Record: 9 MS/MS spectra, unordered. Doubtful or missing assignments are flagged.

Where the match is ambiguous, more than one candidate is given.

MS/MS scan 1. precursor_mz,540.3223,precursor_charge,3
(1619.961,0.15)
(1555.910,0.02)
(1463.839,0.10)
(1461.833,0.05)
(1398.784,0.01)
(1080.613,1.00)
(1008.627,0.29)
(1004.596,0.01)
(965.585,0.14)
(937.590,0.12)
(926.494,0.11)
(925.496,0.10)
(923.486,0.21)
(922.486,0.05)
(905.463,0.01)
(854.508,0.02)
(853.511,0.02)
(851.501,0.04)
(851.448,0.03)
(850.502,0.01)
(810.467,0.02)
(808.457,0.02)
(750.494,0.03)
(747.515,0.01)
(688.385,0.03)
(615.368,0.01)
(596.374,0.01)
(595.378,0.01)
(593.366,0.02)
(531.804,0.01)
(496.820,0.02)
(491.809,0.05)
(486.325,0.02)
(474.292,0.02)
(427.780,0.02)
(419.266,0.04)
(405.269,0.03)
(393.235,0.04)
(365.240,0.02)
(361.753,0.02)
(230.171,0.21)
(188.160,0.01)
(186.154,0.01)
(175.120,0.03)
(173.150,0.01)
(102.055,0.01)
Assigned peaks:
* 175.120 = y1
* 1004.596 = y6
* 486.325 = b2
* 615.368 = b3
* 365.240 = y4-NH3(2+)
* 102.055 = imm(E)
* 230.171 = tag ion
Assignment: K(tmt)QEEELTK(tmt)R, 40%

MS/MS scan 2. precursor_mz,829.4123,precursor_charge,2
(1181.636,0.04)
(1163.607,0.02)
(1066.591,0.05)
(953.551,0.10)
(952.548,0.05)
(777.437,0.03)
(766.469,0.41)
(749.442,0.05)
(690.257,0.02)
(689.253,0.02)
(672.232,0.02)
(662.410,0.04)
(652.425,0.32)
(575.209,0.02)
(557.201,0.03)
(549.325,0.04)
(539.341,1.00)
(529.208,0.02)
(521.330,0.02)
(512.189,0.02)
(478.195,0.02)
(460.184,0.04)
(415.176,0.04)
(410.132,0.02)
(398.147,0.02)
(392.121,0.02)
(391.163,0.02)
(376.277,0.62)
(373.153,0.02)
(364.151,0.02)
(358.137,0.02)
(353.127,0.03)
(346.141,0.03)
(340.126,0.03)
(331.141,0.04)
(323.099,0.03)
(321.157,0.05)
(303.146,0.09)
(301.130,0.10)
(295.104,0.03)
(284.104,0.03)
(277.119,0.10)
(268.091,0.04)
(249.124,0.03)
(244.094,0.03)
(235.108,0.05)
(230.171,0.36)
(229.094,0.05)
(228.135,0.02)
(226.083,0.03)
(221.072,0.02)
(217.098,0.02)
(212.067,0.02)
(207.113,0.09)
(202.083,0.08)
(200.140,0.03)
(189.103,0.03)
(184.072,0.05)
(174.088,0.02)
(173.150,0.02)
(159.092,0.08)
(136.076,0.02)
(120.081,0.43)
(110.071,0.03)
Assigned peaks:
* 376.277 = y1
* 539.341 = y2
* 652.425 = y3
* 766.469 = y4
* 952.548 = y5
* 1066.591 = y6
* 202.083 = b3
* 478.195 = b5
* 521.330 = y2-H2O
* 749.442 = y4-NH3
* 1163.607 = y7-NH3
* 184.072 = b3-H2O
* 331.141 = b4-H2O
* 460.184 = b5-H2O
* 575.209 = b6-NH3
* 689.253 = b7-NH3
* 174.088 = a3
* 200.140 = int(NI-CO)
* 207.113 = int(SF-CO)
* 217.098 = int(SF-H2O)
* 226.083 = int(EN-H2O)
* 228.135 = int(NI)
* 229.094 = int(NN)
* 235.108 = int(SF)
* 244.094 = int(EN)
* 249.124 = int(FE-CO)
* 277.119 = int(FE)
* 301.130 = int(NW)
* 340.126 = int(ENN-H2O)
* 346.141 = int(SFE-H2O)
* 358.137 = int(ENN)
* 364.151 = int(SFE)
* 373.153 = int(FEN-H2O)
* 391.163 = int(FEN)
* 415.176 = int(NNW)
* 120.081 = imm(F)
* 136.076 = imm(Y)
* 159.092 = imm(W)
* 230.171 = tag ion
Assignment: GGSFENNWNIYK(tmt), 99%
PTMs: a TMT 6/10/11-plex tag on K12
Calculated mass: 1656.8099 Da
Precursor mass error: +0.1 ppm
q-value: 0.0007

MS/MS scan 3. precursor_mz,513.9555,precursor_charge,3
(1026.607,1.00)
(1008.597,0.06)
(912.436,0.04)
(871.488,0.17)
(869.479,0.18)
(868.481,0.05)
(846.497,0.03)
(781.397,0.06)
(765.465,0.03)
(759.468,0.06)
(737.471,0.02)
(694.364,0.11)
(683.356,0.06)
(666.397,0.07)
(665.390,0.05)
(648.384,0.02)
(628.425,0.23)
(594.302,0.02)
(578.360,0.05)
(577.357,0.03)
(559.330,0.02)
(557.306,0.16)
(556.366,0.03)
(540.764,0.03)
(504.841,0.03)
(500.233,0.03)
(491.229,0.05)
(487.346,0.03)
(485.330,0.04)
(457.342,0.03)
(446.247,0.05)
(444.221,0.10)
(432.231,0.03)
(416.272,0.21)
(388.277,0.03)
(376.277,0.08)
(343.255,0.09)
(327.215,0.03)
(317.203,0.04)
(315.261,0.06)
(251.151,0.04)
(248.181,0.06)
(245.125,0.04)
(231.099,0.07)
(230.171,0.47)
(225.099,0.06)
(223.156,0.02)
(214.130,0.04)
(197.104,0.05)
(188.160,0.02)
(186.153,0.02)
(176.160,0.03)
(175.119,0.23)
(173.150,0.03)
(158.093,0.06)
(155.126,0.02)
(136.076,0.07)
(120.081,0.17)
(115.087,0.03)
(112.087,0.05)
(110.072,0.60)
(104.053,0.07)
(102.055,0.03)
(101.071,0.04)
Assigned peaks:
* 231.099 = y2
* 444.221 = y4
* 557.306 = y5
* 694.364 = y6
* 781.397 = y7
* 912.436 = y8
* 317.203 = b1
* 416.272 = b2
* 628.425 = b4
* 759.468 = b5
* 846.497 = b6
* 388.277 = a2
* 487.346 = a3
* 327.215 = int(LGR)
* 104.053 = imm(M)
* 110.072 = imm(H)
* 112.087 = imm(R-NH3)
* 230.171 = tag ion
Assignment: (tmt)-SVVLMSHLGRPD, 99%
PTMs: a TMT 6/10/11-plex tag on the N-terminus
Calculated mass: 1538.8442 Da
Precursor mass error: +0.3 ppm
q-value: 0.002
Peptide ends: one end was not made by the enzyme

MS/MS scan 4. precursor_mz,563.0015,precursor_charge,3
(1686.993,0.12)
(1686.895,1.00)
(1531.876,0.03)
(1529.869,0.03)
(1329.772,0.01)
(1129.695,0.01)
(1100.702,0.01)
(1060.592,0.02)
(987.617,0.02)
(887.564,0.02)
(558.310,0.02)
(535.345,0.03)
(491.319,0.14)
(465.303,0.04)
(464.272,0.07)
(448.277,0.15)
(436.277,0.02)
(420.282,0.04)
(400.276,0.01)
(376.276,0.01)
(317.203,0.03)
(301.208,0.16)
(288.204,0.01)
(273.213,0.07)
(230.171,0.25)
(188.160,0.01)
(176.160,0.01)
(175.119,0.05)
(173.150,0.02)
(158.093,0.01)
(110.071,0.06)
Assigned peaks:
* 175.119 = y1
* 887.564 = y6
* 1129.695 = y8
* 1329.772 = y10
* 558.310 = b3
* 158.093 = y1-NH3
* 1686.993 = p
* 230.171 = tag ion
Assignment: (tmt)-QAEIEGLK(tmt)GQR, 85%
PTMs: a TMT 6/10/11-plex tag on the N-terminus and a TMT 6/10/11-plex tag on K8
Calculated mass: 1685.9830 Da
Precursor mass error: -0.2 ppm
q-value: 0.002
Peptide ends: one end was not made by the enzyme

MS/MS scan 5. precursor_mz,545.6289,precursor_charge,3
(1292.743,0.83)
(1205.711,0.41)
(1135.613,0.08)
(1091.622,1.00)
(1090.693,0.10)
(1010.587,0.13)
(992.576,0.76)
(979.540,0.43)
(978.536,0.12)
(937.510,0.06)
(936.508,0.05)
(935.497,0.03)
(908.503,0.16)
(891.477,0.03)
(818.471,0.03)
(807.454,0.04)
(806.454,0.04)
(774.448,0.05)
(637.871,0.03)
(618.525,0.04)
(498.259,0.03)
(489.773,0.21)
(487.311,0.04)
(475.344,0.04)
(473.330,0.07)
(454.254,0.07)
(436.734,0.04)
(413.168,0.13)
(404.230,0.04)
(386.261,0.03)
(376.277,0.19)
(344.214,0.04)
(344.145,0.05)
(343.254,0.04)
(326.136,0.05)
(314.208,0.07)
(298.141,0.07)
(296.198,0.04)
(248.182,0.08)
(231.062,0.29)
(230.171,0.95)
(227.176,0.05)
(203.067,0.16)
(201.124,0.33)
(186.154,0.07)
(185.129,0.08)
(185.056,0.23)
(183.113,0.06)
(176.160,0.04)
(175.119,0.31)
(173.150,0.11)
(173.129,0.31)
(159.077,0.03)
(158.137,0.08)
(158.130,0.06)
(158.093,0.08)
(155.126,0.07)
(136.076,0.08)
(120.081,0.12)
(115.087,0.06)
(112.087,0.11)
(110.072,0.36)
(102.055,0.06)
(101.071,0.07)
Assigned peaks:
* 175.119 = y1
* 806.454 = y5
* 454.254 = y6(2+)
* 978.536 = y7
* 489.773 = y7(2+)
* 1091.622 = y8
* 231.062 = b2
* 344.145 = b3
* 158.093 = y1-NH3
* 326.136 = b3-H2O
* 413.168 = b4-H2O
* 203.067 = a2
* 296.198 = int(ISI-H2O)
* 314.208 = int(ISI)
* 112.087 = imm(R-NH3)
* 230.171 = tag ion
* 807.454 = y5 13C
Assignment: DDISILATGC(cam)K(tmt)GR, 99%
PTMs: carbamidomethylation on C10 and a TMT 6/10/11-plex tag on K11
Calculated mass: 1633.8660 Da
Precursor mass error: -0.7 ppm
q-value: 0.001

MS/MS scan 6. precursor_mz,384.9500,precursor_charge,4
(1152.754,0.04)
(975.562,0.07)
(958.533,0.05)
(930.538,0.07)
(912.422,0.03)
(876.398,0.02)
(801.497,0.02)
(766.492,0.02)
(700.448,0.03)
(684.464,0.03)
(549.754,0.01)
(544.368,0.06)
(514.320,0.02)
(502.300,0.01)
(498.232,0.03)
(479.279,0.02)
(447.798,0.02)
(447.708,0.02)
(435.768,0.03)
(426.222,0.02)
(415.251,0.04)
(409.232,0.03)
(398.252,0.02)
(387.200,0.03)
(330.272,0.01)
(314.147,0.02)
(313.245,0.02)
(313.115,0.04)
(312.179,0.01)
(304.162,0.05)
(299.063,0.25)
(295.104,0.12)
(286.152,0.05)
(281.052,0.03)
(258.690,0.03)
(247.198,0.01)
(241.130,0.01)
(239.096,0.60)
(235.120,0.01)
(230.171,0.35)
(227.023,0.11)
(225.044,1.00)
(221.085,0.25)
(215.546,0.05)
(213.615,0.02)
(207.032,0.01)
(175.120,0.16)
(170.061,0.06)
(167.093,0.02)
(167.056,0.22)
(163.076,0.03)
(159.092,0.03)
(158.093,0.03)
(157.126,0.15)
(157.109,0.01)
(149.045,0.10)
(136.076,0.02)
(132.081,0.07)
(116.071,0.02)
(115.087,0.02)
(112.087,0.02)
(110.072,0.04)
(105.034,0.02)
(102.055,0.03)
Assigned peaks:
* 175.120 = y1
* 304.162 = y2
* 700.448 = b3
* 415.251 = b4(2+)
* 958.533 = b5
* 157.109 = y1-H2O
* 158.093 = y1-NH3
* 286.152 = y2-H2O
* 387.200 = y3-CH4SO
* 330.272 = a1
* 930.538 = a5
* 102.055 = imm(E)
* 112.087 = imm(R-NH3)
* 159.092 = imm(W)
* 230.171 = tag ion
Assignment: K(tmt)WREEQM(ox)ER, 65%; alternatively (tmt)-KWREEQM(ox)ER, 15%
The site of the modification is ambiguous.

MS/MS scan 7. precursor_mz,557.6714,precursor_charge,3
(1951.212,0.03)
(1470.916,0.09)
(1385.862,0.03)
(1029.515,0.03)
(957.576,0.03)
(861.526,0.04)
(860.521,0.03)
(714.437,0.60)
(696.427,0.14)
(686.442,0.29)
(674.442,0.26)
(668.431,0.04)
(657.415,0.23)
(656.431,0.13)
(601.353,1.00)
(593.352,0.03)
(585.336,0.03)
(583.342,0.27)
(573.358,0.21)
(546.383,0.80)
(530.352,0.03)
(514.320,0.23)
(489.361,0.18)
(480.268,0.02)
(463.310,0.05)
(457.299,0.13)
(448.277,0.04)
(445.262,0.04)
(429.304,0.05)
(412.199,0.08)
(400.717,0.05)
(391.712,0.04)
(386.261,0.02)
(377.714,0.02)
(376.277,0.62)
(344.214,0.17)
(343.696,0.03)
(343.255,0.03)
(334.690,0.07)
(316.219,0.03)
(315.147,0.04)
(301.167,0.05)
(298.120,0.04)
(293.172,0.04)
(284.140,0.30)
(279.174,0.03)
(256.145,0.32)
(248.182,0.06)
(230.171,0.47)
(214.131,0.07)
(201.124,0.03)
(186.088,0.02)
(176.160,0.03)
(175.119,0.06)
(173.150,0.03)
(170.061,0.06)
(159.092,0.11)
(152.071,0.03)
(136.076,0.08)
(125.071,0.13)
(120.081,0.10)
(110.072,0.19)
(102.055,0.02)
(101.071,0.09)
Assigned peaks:
* 376.277 = y1
* 489.361 = y2
* 546.383 = y3
* 674.442 = y4
* 860.521 = y5
* 957.576 = y6
* 344.214 = b1
* 457.299 = b2
* 514.320 = b3
* 601.353 = b4
* 714.437 = b5
* 656.431 = y4-H2O
* 657.415 = y4-NH3
* 583.342 = b4-H2O
* 696.427 = b5-H2O
* 316.219 = a1
* 429.304 = a2
* 573.358 = a4
* 686.442 = a5
* 186.088 = int(QG)
* 201.124 = int(SL)
* 256.145 = int(PW-CO)
* 284.140 = int(PW)
* 315.147 = int(WQ)
* 412.199 = int(PWQ)
* 101.071 = imm(Q)
* 159.092 = imm(W)
* 230.171 = tag ion
Assignment: (tmt)-NLGSLPWQGLK(tmt), 99%
PTMs: a TMT 6/10/11-plex tag on the N-terminus and a TMT 6/10/11-plex tag on K11
Calculated mass: 1669.9921 Da
Precursor mass error: +0.1 ppm
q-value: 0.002
Peptide ends: one end was not made by the enzyme

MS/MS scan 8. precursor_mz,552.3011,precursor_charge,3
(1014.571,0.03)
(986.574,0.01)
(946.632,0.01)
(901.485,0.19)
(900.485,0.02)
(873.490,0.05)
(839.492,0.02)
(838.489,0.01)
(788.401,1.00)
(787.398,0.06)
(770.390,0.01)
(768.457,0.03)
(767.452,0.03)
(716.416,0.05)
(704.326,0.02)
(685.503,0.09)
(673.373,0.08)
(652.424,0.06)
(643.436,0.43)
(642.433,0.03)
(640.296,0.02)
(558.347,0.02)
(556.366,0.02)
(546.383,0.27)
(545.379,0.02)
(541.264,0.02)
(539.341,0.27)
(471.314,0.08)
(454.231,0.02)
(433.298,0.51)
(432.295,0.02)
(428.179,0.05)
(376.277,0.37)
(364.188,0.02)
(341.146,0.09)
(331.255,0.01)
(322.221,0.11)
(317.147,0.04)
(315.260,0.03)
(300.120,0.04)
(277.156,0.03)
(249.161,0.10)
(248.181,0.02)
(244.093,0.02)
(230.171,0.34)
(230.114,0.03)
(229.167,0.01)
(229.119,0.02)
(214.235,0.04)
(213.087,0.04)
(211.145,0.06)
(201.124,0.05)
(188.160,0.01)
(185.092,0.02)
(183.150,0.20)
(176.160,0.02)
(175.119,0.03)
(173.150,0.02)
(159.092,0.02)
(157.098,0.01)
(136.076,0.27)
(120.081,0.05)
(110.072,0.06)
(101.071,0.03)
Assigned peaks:
* 376.277 = y1
* 539.341 = y2
* 652.424 = y3
* 767.452 = y4
* 838.489 = y5
* 277.156 = b2
* 364.188 = b3
* 704.326 = b6
* 249.161 = a2
* 300.120 = int(SPD)
* 341.146 = int(PDQ)
* 428.179 = int(SPDQ)
* 454.231 = int(PDQL)
* 640.296 = int(PDQLAD)
* 101.071 = imm(Q)
* 136.076 = imm(Y)
* 230.171 = tag ion
Assignment: YISPDQLADLYK(tmt), 99%
PTMs: a TMT 6/10/11-plex tag on K12
Calculated mass: 1653.8817 Da
Precursor mass error: -0.1 ppm
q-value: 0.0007

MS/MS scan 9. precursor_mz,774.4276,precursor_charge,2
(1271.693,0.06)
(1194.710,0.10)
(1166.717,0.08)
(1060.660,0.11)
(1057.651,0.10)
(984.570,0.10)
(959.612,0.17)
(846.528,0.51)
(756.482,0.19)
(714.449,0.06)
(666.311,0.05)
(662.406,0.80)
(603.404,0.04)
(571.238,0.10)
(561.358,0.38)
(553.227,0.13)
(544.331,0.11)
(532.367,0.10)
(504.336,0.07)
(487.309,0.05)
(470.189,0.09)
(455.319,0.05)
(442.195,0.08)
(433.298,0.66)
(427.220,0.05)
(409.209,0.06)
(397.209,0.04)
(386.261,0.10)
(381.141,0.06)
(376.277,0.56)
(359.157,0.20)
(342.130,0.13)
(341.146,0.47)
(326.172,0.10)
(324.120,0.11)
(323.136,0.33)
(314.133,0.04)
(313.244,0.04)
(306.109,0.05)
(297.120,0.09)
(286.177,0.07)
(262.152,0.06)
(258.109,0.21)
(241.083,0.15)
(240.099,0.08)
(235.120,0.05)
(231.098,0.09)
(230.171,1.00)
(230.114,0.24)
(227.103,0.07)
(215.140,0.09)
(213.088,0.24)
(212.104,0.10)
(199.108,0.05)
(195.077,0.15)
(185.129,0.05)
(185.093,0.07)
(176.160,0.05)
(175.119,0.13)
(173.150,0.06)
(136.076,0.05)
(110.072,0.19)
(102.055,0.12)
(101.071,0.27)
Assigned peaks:
* 376.277 = y1
* 433.298 = y2
* 561.358 = y3
* 662.406 = y4
* 846.528 = y6
* 959.612 = y7
* 1060.660 = y8
* 231.098 = b2
* 359.157 = b3
* 544.331 = y3-NH3
* 213.088 = b2-H2O
* 341.146 = b3-H2O
* 342.130 = b3-NH3
* 470.189 = b4-H2O
* 571.238 = b5-H2O
* 102.055 = a1
* 185.129 = int(LA)
* 212.104 = int(TQ-H2O)
* 215.140 = int(TL)
* 230.114 = int(TQ)
* 240.099 = int(QE-H2O)
* 258.109 = int(QE)
* 286.177 = int(TLA)
* 101.071 = imm(Q)
* 230.171 = tag ion
Assignment: ETQETLALTQGK(tmt), 99%
PTMs: a TMT 6/10/11-plex tag on K12
Calculated mass: 1546.8405 Da
Precursor mass error: +0.1 ppm
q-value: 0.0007

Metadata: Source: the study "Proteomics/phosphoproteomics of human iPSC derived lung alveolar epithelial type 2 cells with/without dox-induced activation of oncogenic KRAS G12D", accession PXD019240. The sample derives from Homo sapiens. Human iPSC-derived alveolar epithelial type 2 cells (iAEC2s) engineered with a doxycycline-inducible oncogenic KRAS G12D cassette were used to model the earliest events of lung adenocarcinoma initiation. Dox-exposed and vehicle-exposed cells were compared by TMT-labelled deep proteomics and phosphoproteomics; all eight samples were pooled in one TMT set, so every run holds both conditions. Digest: trypsin. The instrument used was Q Exactive HF-X. Peaks come from MaxQuant's processed lists, in which most multiply charged fragments are given as 1+.